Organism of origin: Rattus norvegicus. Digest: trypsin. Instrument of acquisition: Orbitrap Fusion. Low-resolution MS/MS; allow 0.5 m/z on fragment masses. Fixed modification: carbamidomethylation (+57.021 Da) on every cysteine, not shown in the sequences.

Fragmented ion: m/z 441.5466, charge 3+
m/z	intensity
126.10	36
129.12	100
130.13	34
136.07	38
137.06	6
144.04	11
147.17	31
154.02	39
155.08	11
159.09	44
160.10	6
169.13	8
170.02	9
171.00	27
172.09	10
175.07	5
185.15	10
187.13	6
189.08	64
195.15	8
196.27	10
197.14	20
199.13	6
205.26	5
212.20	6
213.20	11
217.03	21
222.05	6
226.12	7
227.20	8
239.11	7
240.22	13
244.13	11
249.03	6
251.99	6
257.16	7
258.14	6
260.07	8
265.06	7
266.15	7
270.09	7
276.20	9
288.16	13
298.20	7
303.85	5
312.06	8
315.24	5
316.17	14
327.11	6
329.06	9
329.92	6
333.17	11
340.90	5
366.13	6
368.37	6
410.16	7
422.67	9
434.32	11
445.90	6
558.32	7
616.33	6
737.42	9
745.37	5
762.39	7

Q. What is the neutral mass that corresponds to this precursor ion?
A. It comes to 1321.618 Da, via (m/z − 1.00728) × 3.

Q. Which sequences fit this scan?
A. SESEKQEATWK
P(correct): 0.99

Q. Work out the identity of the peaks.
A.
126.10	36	?
129.12	100	y1-H2O
130.13	34	?
136.07	38	?
137.06	6	?
144.04	11	?
147.17	31	y1
154.02	39	?
155.08	11	?
159.09	44	imm(W)
160.10	6	?
169.13	8	?
170.02	9	?
171.00	27	?
172.09	10	?
175.07	5	?
185.15	10	?
187.13	6	?
189.08	64	a2
195.15	8	?
196.27	10	?
197.14	20	?
199.13	6	b2-H2O
205.26	5	?
212.20	6	?
213.20	11	?
217.03	21	b2
222.05	6	?
226.12	7	?
227.20	8	?
239.11	7	?
240.22	13	?
244.13	11	?
249.03	6	?
251.99	6	?
257.16	7	?
258.14	6	?
260.07	8	?
265.06	7	?
266.15	7	?
270.09	7	?
276.20	9	a3
288.16	13	?
298.20	7	?
303.85	5	?
312.06	8	?
315.24	5	?
316.17	14	y2-NH3
327.11	6	?
329.06	9	?
329.92	6	?
333.17	11	y2
340.90	5	?
366.13	6	?
368.37	6	?
410.16	7	?
422.67	9	?
434.32	11	y3
445.90	6	?
558.32	7	?
616.33	6	?
737.42	9	?
745.37	5	?
762.39	7	y6

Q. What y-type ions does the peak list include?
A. y1, y2, y3 and y6.

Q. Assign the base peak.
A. The signal at m/z 129.12 corresponds to y1-H2O, namely the last residue (K), charge 1+ after loss of water.

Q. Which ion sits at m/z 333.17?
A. The peak at m/z 333.17 belongs to y2, i.e. the last 2 residues (WK), charge 1+.

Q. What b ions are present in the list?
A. b2.